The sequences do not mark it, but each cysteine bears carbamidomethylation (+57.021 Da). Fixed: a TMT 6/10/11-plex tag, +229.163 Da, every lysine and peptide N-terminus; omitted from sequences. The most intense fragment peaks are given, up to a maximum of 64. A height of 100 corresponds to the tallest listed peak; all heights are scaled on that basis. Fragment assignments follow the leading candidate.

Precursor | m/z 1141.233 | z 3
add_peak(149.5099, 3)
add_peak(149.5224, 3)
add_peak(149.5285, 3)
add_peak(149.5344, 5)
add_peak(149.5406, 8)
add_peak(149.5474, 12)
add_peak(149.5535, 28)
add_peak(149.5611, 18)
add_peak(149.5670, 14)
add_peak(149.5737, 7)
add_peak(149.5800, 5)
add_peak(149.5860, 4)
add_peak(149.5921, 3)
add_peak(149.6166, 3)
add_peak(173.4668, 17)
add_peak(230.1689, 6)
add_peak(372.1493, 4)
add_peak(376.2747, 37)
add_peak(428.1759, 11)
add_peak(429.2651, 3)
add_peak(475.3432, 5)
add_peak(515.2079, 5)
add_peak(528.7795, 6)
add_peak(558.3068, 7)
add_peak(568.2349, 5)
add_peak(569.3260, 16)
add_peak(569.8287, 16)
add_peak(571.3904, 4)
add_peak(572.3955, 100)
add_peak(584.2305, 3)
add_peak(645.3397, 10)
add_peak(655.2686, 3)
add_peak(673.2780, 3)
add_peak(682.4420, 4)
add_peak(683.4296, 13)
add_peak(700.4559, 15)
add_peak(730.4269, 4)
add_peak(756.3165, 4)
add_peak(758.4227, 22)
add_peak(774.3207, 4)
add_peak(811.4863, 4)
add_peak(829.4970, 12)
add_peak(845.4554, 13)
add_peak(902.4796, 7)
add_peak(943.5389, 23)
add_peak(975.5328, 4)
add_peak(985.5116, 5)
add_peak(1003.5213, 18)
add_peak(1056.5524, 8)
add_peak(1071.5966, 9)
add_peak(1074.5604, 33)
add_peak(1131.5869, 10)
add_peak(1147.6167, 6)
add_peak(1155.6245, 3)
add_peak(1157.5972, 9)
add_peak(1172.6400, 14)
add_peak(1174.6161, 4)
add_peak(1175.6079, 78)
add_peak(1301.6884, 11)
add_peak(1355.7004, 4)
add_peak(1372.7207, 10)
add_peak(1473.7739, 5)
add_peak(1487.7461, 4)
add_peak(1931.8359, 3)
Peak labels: y1 +K 376.2747 | y2 +V 475.3432 | y3 +P 572.3955 | y4 +Q 700.4559 | y5 +E 829.4970 | y6 +N 943.5389 | y7 +Q 1071.5966 | y8 +T 1172.6400 | y9 +E 1301.6884 | y10 +A 1372.7207 | y11 +T 1473.7739 | b2 +AQ 429.2651 | b3 +E 558.3068 | b4 +S 645.3397 | b5 +I 758.4227 | b6 +S 845.4554 | b7 +G 902.4796 | b8 +T 1003.5213 | b9 +A 1074.5604 | b10 +T 1175.6079 | b13 +PTN 1487.7461 | y4-H2O 682.4420 | y4-NH3 683.4296 | y5-H2O 811.4863 | y8-NH3 1155.6245 | b8-H2O 985.5116 | b9-H2O 1056.5524 | b10-H2O 1157.5972 | b12-H2O 1355.7004 | a5 730.4269 | a8 975.5328 | a10 1147.6167 | int(QNE) 372.1493 | int(PTND) 428.1759 | int(PTNDS) 515.2079 | intact tag 230.1689
Rank 1: AQESISGTATPTNDSASTTAETQNEQPVK (confidence 0.99)
Molecular formula: C135[13C]8H235N37[15N]2O57 | Explained intensity: 71% | Bond coverage: 21 of 28 | Neutral mass: 3420.677 Da

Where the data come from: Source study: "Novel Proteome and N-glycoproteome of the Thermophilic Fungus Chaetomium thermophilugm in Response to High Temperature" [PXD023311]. The sample was prepared from Thermochaetoides thermophila. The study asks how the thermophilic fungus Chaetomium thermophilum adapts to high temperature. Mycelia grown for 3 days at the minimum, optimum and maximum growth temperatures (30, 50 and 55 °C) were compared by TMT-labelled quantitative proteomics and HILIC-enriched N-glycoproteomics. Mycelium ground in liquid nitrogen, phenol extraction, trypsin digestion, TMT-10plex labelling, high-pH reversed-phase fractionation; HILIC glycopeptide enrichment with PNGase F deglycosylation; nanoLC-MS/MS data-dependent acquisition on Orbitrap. Sample details: strain: CGMCC 3.17990; material: mycelium; medium: CCM medium; time: 3 days growth; temperature: 30, 50 and 55 °C mixed in one TMT set; fraction: 3. The proteins were cleaved with trypsin. Acquisition: HCD on Q Exactive Plus.